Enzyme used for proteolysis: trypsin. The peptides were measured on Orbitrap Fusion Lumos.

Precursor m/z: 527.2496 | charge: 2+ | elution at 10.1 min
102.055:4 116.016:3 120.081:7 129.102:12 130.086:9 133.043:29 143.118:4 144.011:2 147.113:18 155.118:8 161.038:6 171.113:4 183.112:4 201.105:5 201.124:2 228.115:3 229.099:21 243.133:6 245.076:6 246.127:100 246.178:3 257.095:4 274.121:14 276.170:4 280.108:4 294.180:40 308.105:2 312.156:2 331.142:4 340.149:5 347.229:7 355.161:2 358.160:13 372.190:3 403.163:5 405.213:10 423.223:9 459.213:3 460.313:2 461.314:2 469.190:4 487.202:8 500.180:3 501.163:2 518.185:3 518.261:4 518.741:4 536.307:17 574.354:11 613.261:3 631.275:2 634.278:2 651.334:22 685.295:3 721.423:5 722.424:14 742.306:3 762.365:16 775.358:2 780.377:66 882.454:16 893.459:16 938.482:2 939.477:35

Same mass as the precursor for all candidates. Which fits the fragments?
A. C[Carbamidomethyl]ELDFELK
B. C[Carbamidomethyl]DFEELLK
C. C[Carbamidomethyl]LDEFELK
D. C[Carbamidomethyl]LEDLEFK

D, C[Carbamidomethyl]LEDLEFK. Matched ions (b and y): 6 for A, 2 for B, 6 for C and 11 for D.

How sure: 0.99
Peak assignments:
102.055,immonium E
120.081,immonium F
129.102,y1-18
130.086,y1-17
133.043,a1
147.113,y1
243.133,int LE
245.076,int ED
246.127,a2
274.121,b2
276.170,y2-18
294.180,y2
340.149,int LED-18
358.160,int LED
403.163,b3
405.213,y3-18
423.223,y3
487.202,int EDLE
500.180,b4-18
518.185,b4
518.741,p-17^2+
536.307,y4
613.261,b5-18
631.275,b5
651.334,y5
742.306,b6-18
762.365,y6-18
780.377,y6
893.459,y7